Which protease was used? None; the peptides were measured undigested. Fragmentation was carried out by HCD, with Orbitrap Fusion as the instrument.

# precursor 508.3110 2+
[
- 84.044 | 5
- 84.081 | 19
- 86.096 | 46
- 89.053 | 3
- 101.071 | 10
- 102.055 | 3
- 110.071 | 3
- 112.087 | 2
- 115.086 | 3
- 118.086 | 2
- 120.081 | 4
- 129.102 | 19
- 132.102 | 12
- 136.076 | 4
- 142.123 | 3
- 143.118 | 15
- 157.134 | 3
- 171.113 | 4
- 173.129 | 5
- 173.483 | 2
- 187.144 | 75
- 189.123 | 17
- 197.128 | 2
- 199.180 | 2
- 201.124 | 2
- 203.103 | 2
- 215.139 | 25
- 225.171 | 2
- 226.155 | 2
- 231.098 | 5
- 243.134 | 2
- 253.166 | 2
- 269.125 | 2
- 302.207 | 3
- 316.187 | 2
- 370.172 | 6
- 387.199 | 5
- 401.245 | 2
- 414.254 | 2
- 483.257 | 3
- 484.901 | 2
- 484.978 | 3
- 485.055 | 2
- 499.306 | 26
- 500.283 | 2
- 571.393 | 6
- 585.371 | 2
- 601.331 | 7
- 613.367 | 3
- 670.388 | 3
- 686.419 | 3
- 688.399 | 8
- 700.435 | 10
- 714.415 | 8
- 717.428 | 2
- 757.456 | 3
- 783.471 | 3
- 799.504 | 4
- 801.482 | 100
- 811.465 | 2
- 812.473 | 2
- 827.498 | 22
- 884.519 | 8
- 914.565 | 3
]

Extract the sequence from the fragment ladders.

The precursor sits at m/z 508.3110 with charge 2+, so the neutral mass is 1014.607 Da.

Reading the y ions from the C-terminus, with water plus a proton (19.018) as the start:
y1 132.102: +113.084 = L/I
y2 189.123: +57.021 = G
y3 302.207: +113.084 = L/I
y5 571.393: +269.186 = a gap (could be L/I + R, in either order)
y6 700.435: +129.042 = E
y7 801.482: +101.047 = T
y8 914.565: +113.083 = L/I
Mass difference, last y ion to MH+: 101.05 = T

For the b series, read from the N-terminus and start from a proton (1.007):
b2 215.139: +214.132 = a gap (could be L/I + T, in either order)
b3 316.187: +101.048 = T
b5 601.331: +285.144 = a gap (could be E + R, or V + W, in either order)
b6 714.415: +113.084 = L/I
b7 827.498: +113.083 = L/I
b8 884.519: +57.021 = G
From: last b ion; to: whole peptide (MH+ - H2O); difference: 113.09 = L/I

The complement of y 571.393 lies 156.10 from b 601.331: R

The match is TLTERLLGI (calculated mass 1014.607 Da). These steps cannot tell L from I.

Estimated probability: 99%
What each peak is:
  132.10 y1
  189.12 y2
  302.21 y3
  571.39 y5
  700.44 y6
  801.48 y7
  401.25 y7++
  914.57 y8
  215.14 b2
  316.19 b3
  601.33 b5
  714.42 b6
  827.50 b7
  414.25 b7++
  884.52 b8
  171.11 y2-H2O
  783.47 y7-H2O
  197.13 b2-H2O
  187.14 a2
  686.42 a6
  799.50 a7
  499.31 precursor-H2O++
  203.10 int(TE-CO)
  231.10 int(TE)
  387.20 int(TER)
  500.28 int(LTER)
  84.04 E-H2O immonium
  86.10 L/I immonium
  102.06 E immonium
  112.09 R-NH3 immonium